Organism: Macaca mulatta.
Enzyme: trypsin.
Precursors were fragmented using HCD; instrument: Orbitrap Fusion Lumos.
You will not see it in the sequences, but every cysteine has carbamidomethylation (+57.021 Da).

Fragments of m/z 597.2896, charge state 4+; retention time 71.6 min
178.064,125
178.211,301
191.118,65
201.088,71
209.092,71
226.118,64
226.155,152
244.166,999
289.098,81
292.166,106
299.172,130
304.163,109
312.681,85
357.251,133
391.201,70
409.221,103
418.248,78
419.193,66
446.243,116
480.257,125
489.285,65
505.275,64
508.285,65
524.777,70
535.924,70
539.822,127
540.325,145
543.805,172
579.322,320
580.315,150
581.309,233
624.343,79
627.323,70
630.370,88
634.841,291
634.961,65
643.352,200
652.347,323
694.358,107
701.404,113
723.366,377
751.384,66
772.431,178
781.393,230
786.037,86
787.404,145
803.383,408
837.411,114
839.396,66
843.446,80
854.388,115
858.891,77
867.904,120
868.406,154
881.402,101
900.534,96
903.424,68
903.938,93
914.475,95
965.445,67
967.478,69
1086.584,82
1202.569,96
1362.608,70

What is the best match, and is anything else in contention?
YKAAFAECCQAADKAACLLPK [99%]

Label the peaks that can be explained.
201.088: internal AE, 226.155: y2-H2O, 244.166: y2, 289.098: internal CQ, 292.166: b2, 357.251: y3, 391.201: b7^2, 418.248: internal KAAF, 419.193: internal AFAE, 508.285: y9^2, 535.924: y14^3, 543.805: y10^2, 579.322: y11^2, 581.309: b5, 630.370: y5, 634.841: y12-NH3^2, 643.352: y12^2, 652.347: b6, 701.404: y6, 723.366: y13^2, 781.393: b7, 803.383: y14^2, 858.891: y15-H2O^2, 867.904: y15^2, 868.406: y15^2+i, 900.534: y8, 903.424: y16^2

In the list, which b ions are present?
b2, b5, b6 and b7.

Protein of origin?
Albumin (ALB, Q28522), residues 177 to 197; the same sequence is also encoded elsewhere (other genes: 1).